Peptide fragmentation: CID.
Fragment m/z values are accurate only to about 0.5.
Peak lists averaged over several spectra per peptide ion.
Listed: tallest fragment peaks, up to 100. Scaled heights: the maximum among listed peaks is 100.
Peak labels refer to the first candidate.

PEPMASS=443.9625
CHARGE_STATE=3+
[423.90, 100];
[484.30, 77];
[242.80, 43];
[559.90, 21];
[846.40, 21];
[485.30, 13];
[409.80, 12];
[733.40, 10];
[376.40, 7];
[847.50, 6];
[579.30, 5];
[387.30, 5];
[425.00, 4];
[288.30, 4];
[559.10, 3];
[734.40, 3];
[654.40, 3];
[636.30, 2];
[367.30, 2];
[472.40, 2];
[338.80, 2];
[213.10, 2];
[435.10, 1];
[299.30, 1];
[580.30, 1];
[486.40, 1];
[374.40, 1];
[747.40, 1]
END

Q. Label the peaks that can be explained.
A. y2 288.30 | y3 387.30 | y4 484.30 | y4²⁺ 242.80 | y6 654.40 | y7²⁺ 376.40 | b2 213.10 | b7 733.40 | b8 846.40 | b8²⁺ 423.90 | y4 M+1 485.30

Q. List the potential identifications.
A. VIRPLPGLPVIR, probability 99%

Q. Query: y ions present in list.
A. y2, y3, y4, y6 and y7.

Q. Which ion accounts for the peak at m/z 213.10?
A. Ion b2 is the peak at m/z 213.10: the first 2 residues (VI), charge 1+.

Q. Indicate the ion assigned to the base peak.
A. The peak at m/z 423.90 belongs to b8²⁺, i.e. the first 8 residues (VIRPLPGL), charge 2+.